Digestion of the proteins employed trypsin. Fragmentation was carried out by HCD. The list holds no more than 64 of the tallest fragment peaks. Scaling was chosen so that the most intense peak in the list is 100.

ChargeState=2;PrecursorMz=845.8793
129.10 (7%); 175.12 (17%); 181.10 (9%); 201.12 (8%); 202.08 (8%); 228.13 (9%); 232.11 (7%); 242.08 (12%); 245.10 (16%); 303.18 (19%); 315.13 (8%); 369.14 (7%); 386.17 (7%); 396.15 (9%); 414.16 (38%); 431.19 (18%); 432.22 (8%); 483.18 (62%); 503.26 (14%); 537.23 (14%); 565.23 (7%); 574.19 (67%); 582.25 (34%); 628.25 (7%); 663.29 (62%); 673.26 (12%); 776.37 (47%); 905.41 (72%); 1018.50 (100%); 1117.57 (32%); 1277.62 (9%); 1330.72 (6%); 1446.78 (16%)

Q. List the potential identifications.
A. [-17.0265]-QTSNC[+57.0215]VLEIC[+57.0215]AEQR - 0.99

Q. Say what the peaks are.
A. 175.12 -> y1, 303.18 -> y2, 432.22 -> y3, 503.26 -> y4, 663.29 -> y5, 776.37 -> y6, 905.41 -> y7, 1018.50 -> y8, 1117.57 -> y9, 414.16 -> b4, 574.19 -> b5, 673.26 -> b6, 396.15 -> b4-H2O, 386.17 -> a4, 202.08 -> int. SN

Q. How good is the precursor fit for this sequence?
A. The expected m/z is 845.8798, making the error -0.6 ppm.